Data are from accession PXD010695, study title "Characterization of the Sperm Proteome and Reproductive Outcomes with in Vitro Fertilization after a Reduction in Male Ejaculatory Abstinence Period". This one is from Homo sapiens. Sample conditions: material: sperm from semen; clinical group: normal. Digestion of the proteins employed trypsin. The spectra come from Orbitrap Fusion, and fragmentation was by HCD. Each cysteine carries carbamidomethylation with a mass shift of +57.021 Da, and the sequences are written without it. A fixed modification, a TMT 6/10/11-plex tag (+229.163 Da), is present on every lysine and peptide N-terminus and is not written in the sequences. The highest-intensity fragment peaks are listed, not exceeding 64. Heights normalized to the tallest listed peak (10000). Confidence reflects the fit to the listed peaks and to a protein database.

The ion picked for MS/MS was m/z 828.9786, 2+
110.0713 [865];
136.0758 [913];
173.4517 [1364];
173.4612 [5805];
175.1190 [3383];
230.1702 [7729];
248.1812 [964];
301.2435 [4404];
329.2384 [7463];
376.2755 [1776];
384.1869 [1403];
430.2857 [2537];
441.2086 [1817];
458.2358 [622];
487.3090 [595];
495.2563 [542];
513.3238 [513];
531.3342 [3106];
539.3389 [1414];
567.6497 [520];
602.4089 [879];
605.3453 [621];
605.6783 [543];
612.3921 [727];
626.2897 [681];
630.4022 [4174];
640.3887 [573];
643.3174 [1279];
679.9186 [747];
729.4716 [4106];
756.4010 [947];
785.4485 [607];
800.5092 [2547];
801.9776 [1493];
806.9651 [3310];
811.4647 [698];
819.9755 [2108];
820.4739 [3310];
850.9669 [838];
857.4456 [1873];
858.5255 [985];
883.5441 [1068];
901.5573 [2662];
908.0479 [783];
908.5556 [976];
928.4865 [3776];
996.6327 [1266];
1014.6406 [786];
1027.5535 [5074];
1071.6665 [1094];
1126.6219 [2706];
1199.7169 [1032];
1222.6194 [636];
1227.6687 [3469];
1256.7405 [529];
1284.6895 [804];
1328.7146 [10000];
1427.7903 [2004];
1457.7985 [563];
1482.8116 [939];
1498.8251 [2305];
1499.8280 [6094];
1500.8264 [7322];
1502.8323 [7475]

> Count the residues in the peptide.
14 residues.

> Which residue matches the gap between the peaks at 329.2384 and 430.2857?
The interval measures 101.0473 and matches threonine (T), residue mass 101.0477.

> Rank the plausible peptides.
VTTVVATLGQGPER (confident, 99%)

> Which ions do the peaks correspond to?
175.1190 y(1) | 230.1702 cleaved tag | 301.2435 a(1) | 329.2384 b(1) | 384.1869 y(3)-NH3 | 430.2857 b(2) | 441.2086 y(4)-NH3 | 458.2358 y(4) | 513.3238 b(3)-H2O | 531.3342 b(3) | 602.4089 a(4) | 612.3921 b(4)-H2O | 626.2897 y(6)-NH3 | 630.4022 b(4) | 643.3174 y(6) | 729.4716 b(5) | 756.4010 y(7) | 800.5092 b(6) | 819.9755 p-H2O(2+) | 820.4739 p-H2O(2+)+i | 857.4456 y(8) | 883.5441 b(7)-H2O | 901.5573 b(7) | 928.4865 y(9) | 996.6327 b(8)-H2O | 1014.6406 b(8) | 1027.5535 y(10) | 1071.6665 b(9) | 1126.6219 y(11) | 1199.7169 b(10) | 1227.6687 y(12) | 1256.7405 b(11) | 1328.7146 y(13)